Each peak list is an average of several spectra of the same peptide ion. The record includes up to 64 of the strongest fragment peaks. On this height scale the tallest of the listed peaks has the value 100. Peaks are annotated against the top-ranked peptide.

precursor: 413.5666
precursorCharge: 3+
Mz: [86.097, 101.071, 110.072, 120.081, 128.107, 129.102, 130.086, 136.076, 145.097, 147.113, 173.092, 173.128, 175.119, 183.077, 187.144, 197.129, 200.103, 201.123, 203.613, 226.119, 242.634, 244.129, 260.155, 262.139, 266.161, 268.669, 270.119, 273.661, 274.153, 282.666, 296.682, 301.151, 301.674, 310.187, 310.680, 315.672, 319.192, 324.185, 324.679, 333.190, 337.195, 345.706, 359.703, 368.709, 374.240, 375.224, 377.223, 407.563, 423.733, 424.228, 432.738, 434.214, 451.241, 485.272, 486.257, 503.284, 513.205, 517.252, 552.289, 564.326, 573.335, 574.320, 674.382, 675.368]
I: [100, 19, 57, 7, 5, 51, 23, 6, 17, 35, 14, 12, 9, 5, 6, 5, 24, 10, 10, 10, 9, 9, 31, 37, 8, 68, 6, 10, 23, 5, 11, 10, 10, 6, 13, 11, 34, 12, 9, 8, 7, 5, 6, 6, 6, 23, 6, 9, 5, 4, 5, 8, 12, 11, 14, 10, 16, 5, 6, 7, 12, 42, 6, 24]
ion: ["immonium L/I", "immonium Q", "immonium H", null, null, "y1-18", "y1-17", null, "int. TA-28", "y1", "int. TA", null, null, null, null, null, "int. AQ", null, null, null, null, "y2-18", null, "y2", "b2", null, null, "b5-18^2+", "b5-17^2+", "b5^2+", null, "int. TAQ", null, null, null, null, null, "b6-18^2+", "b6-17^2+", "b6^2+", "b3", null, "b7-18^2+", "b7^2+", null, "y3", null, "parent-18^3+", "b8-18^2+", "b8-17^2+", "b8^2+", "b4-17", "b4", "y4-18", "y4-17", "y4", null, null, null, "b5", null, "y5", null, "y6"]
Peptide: HKANLTAQIN[+0.9840]K, 99%
Mods: deamidation on N10 | Molecular formula: C53H91N17O17 | Bonds covered: 9 of 10 | Order not fixed by the main ion series: H1-K2

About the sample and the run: Source organism: Escherichia coli. Fragment ions were generated by HCD.